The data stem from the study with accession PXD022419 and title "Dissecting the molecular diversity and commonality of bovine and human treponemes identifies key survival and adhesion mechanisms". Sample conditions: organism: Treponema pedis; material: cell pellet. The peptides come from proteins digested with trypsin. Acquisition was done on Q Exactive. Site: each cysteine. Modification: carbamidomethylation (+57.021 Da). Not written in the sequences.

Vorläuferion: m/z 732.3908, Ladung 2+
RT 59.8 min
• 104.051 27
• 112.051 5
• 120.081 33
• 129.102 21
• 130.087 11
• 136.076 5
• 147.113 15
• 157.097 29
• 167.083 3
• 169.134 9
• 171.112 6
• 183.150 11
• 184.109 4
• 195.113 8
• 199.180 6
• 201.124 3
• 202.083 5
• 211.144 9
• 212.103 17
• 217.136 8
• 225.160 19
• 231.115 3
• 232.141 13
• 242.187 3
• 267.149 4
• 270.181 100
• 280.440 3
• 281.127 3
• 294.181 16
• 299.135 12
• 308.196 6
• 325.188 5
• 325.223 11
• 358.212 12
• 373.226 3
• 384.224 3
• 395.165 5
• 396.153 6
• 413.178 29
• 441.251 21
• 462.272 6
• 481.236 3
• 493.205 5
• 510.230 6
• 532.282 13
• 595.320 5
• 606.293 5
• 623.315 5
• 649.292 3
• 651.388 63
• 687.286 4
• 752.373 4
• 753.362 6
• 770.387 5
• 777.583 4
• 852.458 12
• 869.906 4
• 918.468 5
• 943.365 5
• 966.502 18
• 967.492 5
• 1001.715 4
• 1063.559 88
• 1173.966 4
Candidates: {"VGLMPNSNPLFFK": "99%"}
Mods: none
Calculated monoisotopic mass: 1462.7643 Da
Mass error: +1.9 ppm
Explained intensity: 75%
Bond coverage: 9 of 12
Protein: Coenzyme A disulfide reductase (TPE_2679, S6A585)
Location: 365-377
Residues whose order the peaks leave open: V1-G2, S7-N8, P9-L10
Peak annotations:
104.051	Imm-M
120.081	Imm-F
129.102	a2
130.087	y1-NH3
147.113	y1
157.097	b2
171.112	internal GL
183.150	internal PL-CO
184.109	internal PN-CO
202.083	internal NS
211.144	internal PL
212.103	internal PN
242.187	a3
270.181	b3
281.127	internal PNS-H2O
294.181	y2
299.135	internal PNS
325.188	internal NPL
358.212	internal PLF
413.178	internal PNSN
441.251	y3
510.230	internal PNSNP
532.282	y9++
623.315	internal PNSNPL
651.388	y5
852.458	y7
966.502	y8
1063.559	y9